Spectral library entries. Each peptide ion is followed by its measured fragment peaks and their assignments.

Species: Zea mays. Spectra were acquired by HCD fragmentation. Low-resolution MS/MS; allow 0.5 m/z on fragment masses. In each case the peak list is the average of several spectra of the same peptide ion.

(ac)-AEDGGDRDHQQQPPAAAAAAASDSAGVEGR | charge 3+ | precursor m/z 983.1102
380.3[34]
479.4[99]
562.4[131] b10++
588.4[41] y6
621.5[53]
675.4[239] y7
690.6[644] b12++
785.2[1000] y18++
786.0[243]
858.6[290] b16++
859.5[74]
877.5[177] y9
886.2[38]
895.1[66]
948.5[259] y10
949.5[105] y10 iso1
995.5[150] b9
1000.7[97] b20++
1001.6[45]
1019.6[275] y11
1020.6[135] y11 iso1
1090.6[246] y12
1091.6[135] y12 iso1
1095.5[27] a10
1123.5[102] b10
1161.6[253] y13
1162.6[119] y13 iso1
1232.7[188] y14
1251.6[99] b11
1304.7[105]
1351.6[128] a12
1352.7[76]
1379.6[593] b12
1380.6[391] b12 iso1
1381.6[122]
1471.8[156] y17
1472.8[132] y17 iso1
1568.8[252] y18
1569.9[216] y18 iso1
Conf.: 99%